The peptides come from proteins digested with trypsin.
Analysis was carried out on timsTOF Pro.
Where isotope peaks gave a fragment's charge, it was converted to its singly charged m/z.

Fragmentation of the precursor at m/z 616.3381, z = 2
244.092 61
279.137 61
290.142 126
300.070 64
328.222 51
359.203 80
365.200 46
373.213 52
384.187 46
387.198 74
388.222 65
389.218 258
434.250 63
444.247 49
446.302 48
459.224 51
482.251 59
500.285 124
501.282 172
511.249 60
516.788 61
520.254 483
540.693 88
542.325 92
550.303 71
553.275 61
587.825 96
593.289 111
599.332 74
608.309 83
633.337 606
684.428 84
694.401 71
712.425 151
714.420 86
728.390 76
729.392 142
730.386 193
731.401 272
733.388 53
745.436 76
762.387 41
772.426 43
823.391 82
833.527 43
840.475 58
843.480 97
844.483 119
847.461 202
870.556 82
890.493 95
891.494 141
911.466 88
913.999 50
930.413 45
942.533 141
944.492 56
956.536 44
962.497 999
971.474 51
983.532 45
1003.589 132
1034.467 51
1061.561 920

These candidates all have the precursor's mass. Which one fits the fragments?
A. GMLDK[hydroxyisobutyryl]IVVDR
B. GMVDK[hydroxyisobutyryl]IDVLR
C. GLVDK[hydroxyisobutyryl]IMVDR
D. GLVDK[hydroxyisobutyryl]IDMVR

The answer is GLVDK[hydroxyisobutyryl]IMVDR, option C.

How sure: 90%
Identified fragments:
962.497 y7
1061.561 y8
633.337 y5
520.254 y4
389.218 y3
847.461 y6
712.425 b6
942.533 b8
290.142 y2
843.480 b7
587.825 y9^2
684.428 a6
599.332 b5
694.401 b6-H2O
944.492 y7-H2O
328.222 int(K[hydroxyisobutyryl]I)
459.224 int(IMVD)